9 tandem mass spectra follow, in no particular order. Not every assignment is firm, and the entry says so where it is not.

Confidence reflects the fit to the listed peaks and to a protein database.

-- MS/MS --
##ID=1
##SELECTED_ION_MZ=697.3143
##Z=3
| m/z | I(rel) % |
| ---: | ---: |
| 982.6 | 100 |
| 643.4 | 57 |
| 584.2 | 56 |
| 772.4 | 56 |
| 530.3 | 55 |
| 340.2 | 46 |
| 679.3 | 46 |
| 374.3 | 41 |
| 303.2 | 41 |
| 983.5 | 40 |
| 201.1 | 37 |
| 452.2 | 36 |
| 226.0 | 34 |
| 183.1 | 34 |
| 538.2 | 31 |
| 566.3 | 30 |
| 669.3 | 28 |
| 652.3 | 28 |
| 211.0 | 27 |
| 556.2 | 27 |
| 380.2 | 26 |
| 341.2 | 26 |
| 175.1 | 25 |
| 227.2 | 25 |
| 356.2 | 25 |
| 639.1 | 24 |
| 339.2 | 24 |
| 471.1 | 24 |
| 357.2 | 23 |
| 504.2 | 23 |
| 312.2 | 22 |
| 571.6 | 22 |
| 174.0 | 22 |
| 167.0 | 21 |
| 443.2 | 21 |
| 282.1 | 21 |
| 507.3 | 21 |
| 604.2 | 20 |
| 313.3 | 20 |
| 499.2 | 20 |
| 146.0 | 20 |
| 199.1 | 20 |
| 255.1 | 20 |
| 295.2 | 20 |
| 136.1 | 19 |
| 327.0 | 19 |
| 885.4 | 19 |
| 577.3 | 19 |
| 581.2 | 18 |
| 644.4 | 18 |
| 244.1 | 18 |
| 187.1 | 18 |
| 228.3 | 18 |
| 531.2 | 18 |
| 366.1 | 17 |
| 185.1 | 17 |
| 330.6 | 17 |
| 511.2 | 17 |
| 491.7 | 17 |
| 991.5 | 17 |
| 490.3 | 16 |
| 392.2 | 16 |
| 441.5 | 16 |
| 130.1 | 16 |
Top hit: [Acetyl]-MENSPDS[Phospho]PQPLELGVAAGR (leaning, 70%); or [Acetyl]-MENS[Phospho]PDSPQPLELGVAAGR (doubtful, 30%)
Measured neutral mass: 2088.921 Da
Matched peaks for the leading candidate: 146.0 (a1), 174.0 (b1), 175.1 (y1), 303.2 (y3), 356.2 (y4-H2O), 374.3 (y4), 443.2 (y9^2), 504.2 (b4), 530.3 (y6), 531.2 (y6 13C), 584.2 (b5-NH3), 604.2 (y12^2), 639.1 (y13-H3PO4^2), 643.4 (y7), 644.4 (y7 13C), 772.4 (y8), 982.6 (y10), 983.5 (y10 13C)

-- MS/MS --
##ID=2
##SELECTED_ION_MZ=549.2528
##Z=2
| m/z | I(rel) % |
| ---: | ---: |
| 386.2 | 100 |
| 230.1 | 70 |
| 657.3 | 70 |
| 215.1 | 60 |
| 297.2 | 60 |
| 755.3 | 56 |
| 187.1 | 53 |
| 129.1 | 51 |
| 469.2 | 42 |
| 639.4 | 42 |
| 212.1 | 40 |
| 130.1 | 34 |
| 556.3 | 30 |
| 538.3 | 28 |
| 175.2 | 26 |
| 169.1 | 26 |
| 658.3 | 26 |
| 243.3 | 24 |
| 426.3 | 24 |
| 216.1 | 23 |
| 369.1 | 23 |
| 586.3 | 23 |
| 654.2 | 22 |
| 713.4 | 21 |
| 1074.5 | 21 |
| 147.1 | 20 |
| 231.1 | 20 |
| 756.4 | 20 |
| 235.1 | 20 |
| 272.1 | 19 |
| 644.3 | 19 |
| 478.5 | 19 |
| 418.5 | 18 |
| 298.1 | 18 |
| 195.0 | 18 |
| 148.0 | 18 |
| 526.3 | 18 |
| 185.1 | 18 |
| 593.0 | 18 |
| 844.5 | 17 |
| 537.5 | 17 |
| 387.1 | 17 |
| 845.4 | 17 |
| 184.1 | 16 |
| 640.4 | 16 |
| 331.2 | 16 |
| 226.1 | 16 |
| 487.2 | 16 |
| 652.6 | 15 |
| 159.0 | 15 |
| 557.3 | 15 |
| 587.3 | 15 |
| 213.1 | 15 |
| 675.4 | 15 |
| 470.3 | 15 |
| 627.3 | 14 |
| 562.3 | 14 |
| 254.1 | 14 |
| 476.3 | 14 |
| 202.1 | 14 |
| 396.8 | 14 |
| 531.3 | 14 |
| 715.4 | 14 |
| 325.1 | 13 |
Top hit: AGTITST[Phospho]PNR (leaning, 75%); or AGTITS[Phospho]TPNR (doubtful, 20%)
Measured neutral mass: 1096.491 Da
Matched peaks for the leading candidate: 129.1 (b2), 175.2 (y1), 202.1 (a3), 212.1 (b3-H2O), 230.1 (b3), 272.1 (y2-NH3), 386.2 (y3), 387.1 (y3 13C), 469.2 (y4-H3PO4), 470.3 (y4-H3PO4 13C), 531.3 (b6), 556.3 (y5-H3PO4), 654.2 (y5), 657.3 (y6-H3PO4), 658.3 (y6-H3PO4 13C), 755.3 (y6), 756.4 (y6 13C)

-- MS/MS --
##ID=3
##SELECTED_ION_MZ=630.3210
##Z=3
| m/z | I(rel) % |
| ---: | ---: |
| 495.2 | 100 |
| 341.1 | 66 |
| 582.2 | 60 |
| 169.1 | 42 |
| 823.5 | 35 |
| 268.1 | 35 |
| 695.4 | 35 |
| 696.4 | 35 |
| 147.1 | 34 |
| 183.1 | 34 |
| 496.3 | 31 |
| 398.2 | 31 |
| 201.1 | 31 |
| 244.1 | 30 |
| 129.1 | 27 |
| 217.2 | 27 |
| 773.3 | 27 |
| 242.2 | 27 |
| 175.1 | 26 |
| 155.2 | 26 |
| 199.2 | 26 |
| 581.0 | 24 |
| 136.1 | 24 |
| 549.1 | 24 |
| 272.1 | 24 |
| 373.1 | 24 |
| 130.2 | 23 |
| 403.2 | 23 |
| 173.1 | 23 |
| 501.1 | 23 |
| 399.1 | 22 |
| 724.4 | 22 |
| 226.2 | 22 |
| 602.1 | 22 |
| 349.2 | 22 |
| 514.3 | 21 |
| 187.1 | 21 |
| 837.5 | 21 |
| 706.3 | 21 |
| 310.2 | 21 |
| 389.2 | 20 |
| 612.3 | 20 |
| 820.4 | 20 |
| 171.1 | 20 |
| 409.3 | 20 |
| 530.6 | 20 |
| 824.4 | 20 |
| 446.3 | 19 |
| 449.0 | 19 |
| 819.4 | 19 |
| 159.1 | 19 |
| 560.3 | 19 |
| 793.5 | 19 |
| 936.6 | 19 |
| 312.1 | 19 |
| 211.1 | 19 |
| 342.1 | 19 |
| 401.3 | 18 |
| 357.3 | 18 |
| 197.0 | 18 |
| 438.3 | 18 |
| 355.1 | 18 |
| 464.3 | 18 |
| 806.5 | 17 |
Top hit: IMETS[Phospho]PTLLQISPGPPK (leaning, 65%); or IMET[Phospho]SPTLLQISPGPPK (doubtful, 15%); or IMETSPT[Phospho]LLQISPGPPK (doubtful, 15%)
Measured neutral mass: 1887.941 Da
Matched peaks for the leading candidate: 147.1 (y1), 171.1 (y3^2), 217.2 (a2), 226.2 (y2-H2O), 244.1 (y2), 341.1 (y3), 398.2 (y4), 495.2 (y5), 496.3 (y5 13C), 582.2 (y6), 695.4 (y7), 823.5 (y8 or b15^2), 936.6 (y9)

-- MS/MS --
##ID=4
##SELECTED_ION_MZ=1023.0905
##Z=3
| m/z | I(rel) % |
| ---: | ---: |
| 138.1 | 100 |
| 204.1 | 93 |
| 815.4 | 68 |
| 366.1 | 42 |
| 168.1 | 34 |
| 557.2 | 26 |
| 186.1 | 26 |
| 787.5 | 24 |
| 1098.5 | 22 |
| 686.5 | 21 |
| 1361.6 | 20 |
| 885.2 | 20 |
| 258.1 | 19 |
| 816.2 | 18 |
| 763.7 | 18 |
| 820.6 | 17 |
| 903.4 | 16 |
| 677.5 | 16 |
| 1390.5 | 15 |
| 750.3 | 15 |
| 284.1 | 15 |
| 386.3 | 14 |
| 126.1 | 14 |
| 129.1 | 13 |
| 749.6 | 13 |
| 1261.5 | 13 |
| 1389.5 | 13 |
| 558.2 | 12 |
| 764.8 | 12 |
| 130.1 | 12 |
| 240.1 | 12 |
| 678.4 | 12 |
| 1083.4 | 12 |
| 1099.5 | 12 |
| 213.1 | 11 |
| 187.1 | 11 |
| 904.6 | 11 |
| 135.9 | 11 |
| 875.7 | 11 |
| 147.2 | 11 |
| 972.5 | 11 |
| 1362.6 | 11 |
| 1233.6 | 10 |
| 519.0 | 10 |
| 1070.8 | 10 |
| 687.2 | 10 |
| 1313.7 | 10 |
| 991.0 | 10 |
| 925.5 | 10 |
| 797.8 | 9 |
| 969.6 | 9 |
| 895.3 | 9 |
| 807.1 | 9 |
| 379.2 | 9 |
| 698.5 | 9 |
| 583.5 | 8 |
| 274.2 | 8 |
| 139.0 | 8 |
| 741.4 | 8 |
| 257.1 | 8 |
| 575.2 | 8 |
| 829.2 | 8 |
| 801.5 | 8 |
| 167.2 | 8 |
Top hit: RGGGGGDEEPGEYQHIQTES[Phospho]PESADEQK (fairly confident, 90%); or RGGGGGDEEPGEYQHIQT[Phospho]ESPESADEQK (doubtful, 5%)
Theoretical neutral mass: 3066.2476 Da; Share of listed intensity explained: 48%; Measured neutral mass: 3066.250 Da; Residues whose order the peaks leave open: R1-G6, P10-G11, Q17-S20, P21-E22, S23-E26
Matched peaks for the leading candidate: 129.1 (a1 or y1-H2O), 138.1 (y2^2), 147.2 (y1), 186.1 (a2), 257.1 (y2-H2O), 258.1 (y2-NH3), 386.3 (y3-H2O), 557.2 (b7), 558.2 (b7 13C), 677.5 (y6), 686.5 (b14-H2O^2 or b8), 763.7 (b15^2), 815.4 (b9), 816.2 (b9 13C), 820.6 (b16^2), 903.4 (y8), 969.6 (b11), 972.5 (y9-H3PO4), 1083.4 (b20^2), 1098.5 (b12), 1099.5 (b12 13C), 1261.5 (b13), 1313.7 (y22^2), 1361.6 (y24-H2O^2 or a14), 1389.5 (b14)

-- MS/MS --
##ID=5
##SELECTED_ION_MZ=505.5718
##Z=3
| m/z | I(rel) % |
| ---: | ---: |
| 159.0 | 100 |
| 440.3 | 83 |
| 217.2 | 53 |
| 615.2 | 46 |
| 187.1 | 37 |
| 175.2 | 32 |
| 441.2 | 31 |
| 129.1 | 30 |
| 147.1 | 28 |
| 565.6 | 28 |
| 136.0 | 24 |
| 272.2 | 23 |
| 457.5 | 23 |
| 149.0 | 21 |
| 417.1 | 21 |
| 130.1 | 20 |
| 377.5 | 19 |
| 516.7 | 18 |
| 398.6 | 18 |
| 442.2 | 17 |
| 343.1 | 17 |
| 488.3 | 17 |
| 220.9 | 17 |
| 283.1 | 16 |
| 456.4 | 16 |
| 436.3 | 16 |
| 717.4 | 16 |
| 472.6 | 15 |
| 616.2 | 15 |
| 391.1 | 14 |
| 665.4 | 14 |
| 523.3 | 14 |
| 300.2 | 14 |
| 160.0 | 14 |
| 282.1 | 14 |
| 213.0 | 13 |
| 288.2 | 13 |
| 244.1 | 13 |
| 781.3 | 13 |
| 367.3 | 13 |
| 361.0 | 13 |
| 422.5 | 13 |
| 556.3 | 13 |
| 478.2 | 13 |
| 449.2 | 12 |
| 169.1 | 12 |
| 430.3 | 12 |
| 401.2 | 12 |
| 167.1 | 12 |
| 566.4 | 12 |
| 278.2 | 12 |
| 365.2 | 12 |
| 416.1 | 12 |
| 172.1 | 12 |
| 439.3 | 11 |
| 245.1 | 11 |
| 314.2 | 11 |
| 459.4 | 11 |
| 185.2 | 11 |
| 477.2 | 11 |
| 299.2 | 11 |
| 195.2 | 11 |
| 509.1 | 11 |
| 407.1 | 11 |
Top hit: SVTPDSLGHT[Phospho]PPAR (confident, 98%)
Theoretical neutral mass: 1513.6926 Da; Share of listed intensity explained: 27%; Measured neutral mass: 1513.694 Da; Residues whose order the peaks leave open: S1-V2, P4-T10, P12-A13
Matched peaks: 159.0 (a2), 169.1 (b2-H2O), 175.2 (y1), 187.1 (b2), 288.2 (b3), 343.1 (y3), 440.3 (y4), 441.2 (y4 13C), 523.3 (y5-H3PO4)

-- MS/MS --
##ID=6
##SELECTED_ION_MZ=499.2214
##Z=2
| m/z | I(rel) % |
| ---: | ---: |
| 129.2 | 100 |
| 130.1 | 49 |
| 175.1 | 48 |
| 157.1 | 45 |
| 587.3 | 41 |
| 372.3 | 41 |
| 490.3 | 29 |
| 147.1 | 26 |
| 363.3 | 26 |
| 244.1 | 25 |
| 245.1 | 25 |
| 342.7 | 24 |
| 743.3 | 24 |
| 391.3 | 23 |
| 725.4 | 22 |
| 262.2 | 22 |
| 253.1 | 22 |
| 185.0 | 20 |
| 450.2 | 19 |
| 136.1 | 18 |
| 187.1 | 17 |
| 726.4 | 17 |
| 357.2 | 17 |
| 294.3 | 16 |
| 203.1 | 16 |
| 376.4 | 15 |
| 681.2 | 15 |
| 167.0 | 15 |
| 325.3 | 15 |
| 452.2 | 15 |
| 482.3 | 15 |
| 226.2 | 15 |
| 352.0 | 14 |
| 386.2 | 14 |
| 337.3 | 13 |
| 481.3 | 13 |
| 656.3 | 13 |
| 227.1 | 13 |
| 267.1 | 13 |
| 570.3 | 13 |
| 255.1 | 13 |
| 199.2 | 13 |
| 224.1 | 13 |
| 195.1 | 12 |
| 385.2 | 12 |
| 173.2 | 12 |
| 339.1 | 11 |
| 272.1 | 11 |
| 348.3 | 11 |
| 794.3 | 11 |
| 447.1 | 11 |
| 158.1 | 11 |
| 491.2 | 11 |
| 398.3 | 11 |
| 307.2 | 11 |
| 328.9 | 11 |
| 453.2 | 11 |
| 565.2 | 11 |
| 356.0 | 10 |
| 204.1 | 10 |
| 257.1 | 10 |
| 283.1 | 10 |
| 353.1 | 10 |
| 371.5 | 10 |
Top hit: GVSS[Phospho]PVESR (fairly confident, 95%)
Theoretical neutral mass: 996.4277 Da; Share of listed intensity explained: 39%; Measured neutral mass: 996.428 Da; Residues whose order the peaks leave open: G1-V2, P5-V6
Matched peaks: 129.2 (a2), 157.1 (b2), 175.1 (y1), 226.2 (b3-H2O), 244.1 (b3), 262.2 (y2), 294.3 (y5^2), 372.3 (y7-H3PO4^2), 391.3 (y3), 450.2 (p-H3PO4^2), 570.3 (y5-NH3), 587.3 (y5), 656.3 (y6-H3PO4), 725.4 (b8-H3PO4), 743.3 (y7-H3PO4)

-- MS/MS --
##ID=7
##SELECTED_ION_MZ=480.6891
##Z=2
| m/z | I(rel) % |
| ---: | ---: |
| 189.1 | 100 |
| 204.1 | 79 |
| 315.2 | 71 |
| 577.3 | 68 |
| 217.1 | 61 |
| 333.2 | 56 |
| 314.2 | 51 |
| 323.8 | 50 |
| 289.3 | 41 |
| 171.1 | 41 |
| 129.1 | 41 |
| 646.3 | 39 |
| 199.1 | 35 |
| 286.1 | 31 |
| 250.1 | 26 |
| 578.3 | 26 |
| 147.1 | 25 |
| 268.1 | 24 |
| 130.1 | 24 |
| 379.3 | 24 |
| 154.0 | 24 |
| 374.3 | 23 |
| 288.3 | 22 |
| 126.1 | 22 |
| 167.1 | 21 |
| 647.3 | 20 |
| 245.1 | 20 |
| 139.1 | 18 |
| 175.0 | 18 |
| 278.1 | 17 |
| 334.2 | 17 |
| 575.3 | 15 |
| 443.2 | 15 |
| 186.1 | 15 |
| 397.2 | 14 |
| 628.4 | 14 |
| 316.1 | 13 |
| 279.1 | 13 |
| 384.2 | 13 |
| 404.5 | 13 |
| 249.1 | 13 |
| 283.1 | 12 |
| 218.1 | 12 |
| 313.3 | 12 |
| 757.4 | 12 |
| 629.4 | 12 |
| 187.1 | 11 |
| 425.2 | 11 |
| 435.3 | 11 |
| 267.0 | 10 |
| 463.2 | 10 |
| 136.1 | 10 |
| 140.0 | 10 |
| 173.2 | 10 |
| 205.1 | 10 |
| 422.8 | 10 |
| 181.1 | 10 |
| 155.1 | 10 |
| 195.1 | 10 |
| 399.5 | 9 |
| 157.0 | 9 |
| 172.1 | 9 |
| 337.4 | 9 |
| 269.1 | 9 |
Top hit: SES[Phospho]PFEGK (confident, 98%)
Theoretical neutral mass: 959.3637 Da; Share of listed intensity explained: 45%; Measured neutral mass: 959.364 Da; Residues whose order the peaks leave open: S1-E2, P4-F5
Matched peaks: 129.1 (y1-H2O), 147.1 (y1), 189.1 (a2), 199.1 (b2-H2O), 204.1 (y2), 217.1 (b2), 286.1 (b3-H3PO4), 289.3 (y5^2), 323.8 (y6-H3PO4^2), 333.2 (y3), 384.2 (b3), 577.3 (y5), 578.3 (y5 13C), 646.3 (y6-H3PO4), 647.3 (y6-H3PO4 13C)

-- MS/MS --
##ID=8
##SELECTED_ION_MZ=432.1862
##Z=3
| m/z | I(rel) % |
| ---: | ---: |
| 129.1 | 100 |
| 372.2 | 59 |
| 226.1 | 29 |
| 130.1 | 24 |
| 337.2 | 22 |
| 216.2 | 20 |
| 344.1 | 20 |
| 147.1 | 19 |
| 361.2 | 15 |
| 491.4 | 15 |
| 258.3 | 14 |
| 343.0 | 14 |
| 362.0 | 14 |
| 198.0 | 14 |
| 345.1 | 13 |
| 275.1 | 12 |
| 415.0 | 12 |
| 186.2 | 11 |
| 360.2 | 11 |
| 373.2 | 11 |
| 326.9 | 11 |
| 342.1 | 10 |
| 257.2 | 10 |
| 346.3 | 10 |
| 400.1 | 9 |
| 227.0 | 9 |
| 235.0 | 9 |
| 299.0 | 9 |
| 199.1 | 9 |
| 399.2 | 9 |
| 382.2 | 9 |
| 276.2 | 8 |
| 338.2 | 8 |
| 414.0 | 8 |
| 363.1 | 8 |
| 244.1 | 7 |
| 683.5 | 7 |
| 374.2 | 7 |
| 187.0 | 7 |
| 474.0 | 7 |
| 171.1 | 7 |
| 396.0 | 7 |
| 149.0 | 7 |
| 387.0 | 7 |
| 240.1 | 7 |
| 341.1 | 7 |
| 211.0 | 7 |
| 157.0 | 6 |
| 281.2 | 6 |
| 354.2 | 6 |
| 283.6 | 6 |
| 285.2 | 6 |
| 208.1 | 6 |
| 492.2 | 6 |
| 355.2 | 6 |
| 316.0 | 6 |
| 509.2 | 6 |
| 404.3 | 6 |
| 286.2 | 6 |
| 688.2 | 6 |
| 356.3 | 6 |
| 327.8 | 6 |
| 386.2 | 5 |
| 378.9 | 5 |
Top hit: SKS[Phospho]DNSSHPQK (fairly confident, 85%); or SKSDNS[Phospho]SHPQK (doubtful, 5%); or SKSDNSS[Phospho]HPQK (doubtful, 5%)
Theoretical neutral mass: 1293.5351 Da; Share of listed intensity explained: 40%; Measured neutral mass: 1293.537 Da; Residues whose order the peaks leave open: S1-K2, S3-D4
Matched peaks for the leading candidate: 129.1 (y1-H2O), 147.1 (y1), 198.0 (b2-H2O), 216.2 (b2), 275.1 (y2), 285.2 (b3-H3PO4), 299.0 (y5^2 or y8-H2O^3), 342.1 (y6^2), 372.2 (y3), 373.2 (y3 13C), 399.2 (y7^2), 491.4 (y9-H3PO4^2 or y4-H2O), 509.2 (y4), 683.5 (y6), 688.2 (b7-H3PO4)

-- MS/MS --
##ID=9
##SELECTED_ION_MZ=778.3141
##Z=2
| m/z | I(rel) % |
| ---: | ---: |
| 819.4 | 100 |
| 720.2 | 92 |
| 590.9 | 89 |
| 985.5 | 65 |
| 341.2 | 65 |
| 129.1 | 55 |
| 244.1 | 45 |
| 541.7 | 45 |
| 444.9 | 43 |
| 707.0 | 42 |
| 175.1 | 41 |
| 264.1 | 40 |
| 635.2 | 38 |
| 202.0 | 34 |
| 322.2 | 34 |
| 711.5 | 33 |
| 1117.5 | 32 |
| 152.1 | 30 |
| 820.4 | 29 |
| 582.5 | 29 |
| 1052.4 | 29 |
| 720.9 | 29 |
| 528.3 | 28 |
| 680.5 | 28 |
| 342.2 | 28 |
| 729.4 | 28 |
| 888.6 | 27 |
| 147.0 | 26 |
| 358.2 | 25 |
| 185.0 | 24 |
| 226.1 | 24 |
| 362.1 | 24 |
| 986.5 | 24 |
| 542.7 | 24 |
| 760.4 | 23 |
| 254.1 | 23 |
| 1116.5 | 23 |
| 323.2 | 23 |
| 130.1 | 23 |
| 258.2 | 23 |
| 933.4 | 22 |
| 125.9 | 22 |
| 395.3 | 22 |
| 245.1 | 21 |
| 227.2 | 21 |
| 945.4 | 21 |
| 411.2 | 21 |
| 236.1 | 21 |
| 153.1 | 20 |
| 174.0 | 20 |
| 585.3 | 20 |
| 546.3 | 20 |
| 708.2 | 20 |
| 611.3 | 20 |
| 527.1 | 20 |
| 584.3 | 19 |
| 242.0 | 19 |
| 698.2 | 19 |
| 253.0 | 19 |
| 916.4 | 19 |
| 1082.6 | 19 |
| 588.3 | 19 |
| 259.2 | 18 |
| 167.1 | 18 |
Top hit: NSSSPPS[Phospho]PSSMNQR (confident, 98%)
Theoretical neutral mass: 1554.6134 Da; Share of listed intensity explained: 32%; Measured neutral mass: 1554.614 Da; Residues whose order the peaks leave open: N1-S2, P5-S7, P8-S9, S10-Q13
Matched peaks: 174.0 (a2), 175.1 (y1), 185.0 (b2-NH3), 202.0 (b2), 358.2 (b4-H2O), 444.9 (y8-H3PO4^2), 541.7 (y10-H3PO4^2), 590.9 (y10^2), 635.2 (y5), 729.4 (p-H3PO4^2), 819.4 (y7), 820.4 (y7 13C), 888.6 (y8-H3PO4), 985.5 (y9-H3PO4), 1082.6 (y10-H3PO4)

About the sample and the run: Origin (species): Mus musculus. The mass spectrometer was Orbitrap Fusion Lumos. Low-resolution MS/MS; allow 0.5 m/z on fragment masses.